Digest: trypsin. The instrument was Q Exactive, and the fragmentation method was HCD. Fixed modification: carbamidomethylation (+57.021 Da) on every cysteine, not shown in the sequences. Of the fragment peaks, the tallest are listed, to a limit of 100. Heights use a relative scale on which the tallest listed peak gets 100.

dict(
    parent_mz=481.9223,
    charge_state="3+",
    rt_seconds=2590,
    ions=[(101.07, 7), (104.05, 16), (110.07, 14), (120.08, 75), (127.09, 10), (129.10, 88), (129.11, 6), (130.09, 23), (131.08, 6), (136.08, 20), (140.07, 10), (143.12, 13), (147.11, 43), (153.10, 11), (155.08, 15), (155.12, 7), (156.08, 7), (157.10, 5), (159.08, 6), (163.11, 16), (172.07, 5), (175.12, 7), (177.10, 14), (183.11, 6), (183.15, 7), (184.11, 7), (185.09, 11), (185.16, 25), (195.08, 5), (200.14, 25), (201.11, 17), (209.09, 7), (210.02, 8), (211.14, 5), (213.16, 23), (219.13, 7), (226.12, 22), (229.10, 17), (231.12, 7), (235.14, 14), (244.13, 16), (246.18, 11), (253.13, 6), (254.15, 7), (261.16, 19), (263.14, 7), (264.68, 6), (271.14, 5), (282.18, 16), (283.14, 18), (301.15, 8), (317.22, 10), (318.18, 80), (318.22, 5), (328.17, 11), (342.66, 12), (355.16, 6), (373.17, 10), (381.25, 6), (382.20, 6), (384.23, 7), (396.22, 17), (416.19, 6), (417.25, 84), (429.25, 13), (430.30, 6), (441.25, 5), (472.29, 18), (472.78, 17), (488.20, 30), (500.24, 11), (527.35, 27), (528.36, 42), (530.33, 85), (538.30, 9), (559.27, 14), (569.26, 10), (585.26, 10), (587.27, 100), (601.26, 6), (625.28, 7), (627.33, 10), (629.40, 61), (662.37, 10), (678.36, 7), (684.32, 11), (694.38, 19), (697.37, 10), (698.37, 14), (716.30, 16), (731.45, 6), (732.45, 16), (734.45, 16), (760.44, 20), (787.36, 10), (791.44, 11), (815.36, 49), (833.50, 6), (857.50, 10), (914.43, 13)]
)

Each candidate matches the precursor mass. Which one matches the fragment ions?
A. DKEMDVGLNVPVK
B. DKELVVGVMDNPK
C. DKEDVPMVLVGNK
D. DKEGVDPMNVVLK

DKEDVPMVLVGNK, labeled C.

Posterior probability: 99%
Labelled peaks: Imm-M = 104.05, y1-H2O = 129.10, y1-NH3 = 130.09, y2++ = 131.08, y1 = 147.11, int VG = 157.10, int GN = 172.07, int VL-CO = 185.16, int PM-CO = 201.11, int VL = 213.16, b2-H2O = 226.12, int PM = 229.10, int MV = 231.12, b2 = 244.13, y2 = 261.16, int VGN = 271.14, y3-NH3 = 301.15, y3 = 318.18, int VPM = 328.17, b6++ = 342.66, b3-H2O = 355.16, b3 = 373.17, int LVGN = 384.23, y4 = 417.25, y8++ = 429.25, int PMVL = 441.25, b4 = 488.20, y5 = 530.33, a5 = 559.27, b5-H2O = 569.26, b5 = 587.27, y6 = 629.40, b6 = 684.32, y7 = 760.44, a7 = 787.36, b7 = 815.36, y8 = 857.50, b8 = 914.43